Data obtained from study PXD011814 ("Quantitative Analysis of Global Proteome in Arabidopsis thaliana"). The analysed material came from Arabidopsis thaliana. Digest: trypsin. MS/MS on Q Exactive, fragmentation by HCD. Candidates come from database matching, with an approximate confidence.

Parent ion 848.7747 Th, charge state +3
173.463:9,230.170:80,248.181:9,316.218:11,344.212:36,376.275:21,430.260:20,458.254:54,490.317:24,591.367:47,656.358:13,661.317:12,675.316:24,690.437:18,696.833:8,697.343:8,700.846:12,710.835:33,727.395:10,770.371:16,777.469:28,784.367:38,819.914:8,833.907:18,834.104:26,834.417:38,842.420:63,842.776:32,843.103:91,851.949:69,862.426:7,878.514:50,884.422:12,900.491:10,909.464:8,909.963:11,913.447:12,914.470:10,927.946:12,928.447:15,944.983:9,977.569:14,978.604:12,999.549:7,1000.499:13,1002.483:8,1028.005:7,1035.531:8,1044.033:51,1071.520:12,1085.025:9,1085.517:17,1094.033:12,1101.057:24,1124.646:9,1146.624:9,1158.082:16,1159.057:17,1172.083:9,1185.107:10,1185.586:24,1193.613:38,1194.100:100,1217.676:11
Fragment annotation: none made
Shortlist: no peptide assigned